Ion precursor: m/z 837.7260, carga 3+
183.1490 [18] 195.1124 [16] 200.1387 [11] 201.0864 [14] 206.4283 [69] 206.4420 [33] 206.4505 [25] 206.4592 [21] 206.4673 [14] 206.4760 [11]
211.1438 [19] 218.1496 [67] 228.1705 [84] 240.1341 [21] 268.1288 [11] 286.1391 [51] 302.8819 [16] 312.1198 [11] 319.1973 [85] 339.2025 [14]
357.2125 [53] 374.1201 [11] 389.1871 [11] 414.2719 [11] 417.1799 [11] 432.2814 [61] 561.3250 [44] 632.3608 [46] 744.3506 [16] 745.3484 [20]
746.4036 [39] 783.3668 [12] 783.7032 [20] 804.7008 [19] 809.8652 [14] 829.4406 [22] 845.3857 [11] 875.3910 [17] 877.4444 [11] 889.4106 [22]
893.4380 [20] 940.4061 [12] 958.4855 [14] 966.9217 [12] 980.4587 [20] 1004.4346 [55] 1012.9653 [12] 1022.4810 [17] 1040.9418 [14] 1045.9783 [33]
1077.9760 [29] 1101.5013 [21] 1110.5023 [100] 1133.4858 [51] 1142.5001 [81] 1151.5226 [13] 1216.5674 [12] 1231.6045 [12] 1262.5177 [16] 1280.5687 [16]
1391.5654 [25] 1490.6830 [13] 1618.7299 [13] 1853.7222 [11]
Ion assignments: y2 +AK = 218.1496 | y3 +T = 319.1973 | y4 +L = 432.2814 | y5 +E = 561.3250 | y6 +A = 632.3608 | y7 +N = 746.4036 | y8 +M[Oxidation] = 893.4380 | y9 +E = 1022.4810 | y10 +E = 1151.5226 | y11 +E = 1280.5687 | y18++ = 1077.9760 | y19++ +E = 1142.5001 | y20+++ +K = 804.7008 | b2 +VK = 228.1705 | b3 +E = 357.2125 | b10 = 1231.6045 | b12++ +EE = 745.3484 | b13 +E = 1618.7299 | b13++ = 809.8652 | b15++ +M[Oxidation]N = 940.4061 | y2-H2O = 200.1387 | y4-H2O = 414.2719 | y8-CH4SO = 829.4406 | y9-CH4SO = 958.4855 | y11-CH4SO = 1216.5674 | y18-CH4SO++ = 1045.9783 | y19-CH4SO++ = 1110.5023 | y19-H2O++ = 1133.4858 | b2-NH3 = 211.1438 | b3-H2O = 339.2025 | b16-H2O++ = 966.9217 | int(AE) = 201.0864 | int(EDE) = 374.1201 | int(KEM) = 389.1871
Peptide candidates:
  VKEMTERLEDEEEM[Oxidation]NAELTAK: 99%
Modified residues: oxidation on M14 | Chemical formula: C102H171N27O42S2 | Monoisotopic mass: 2510.1516 Da | Share of listed intensity explained: 63% | Cleavages seen: 13 of 20 | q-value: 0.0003 | Order taken from the database: M4-D10, A20-K21

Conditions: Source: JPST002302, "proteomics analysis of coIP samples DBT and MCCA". The sample under study is from Mus musculus. Recorded for this sample: genotype: wild type; treatment: IgG control pull-down. Proteins were subjected to digestion with trypsin. Spectra from Q Exactive, fragmentation method HCD.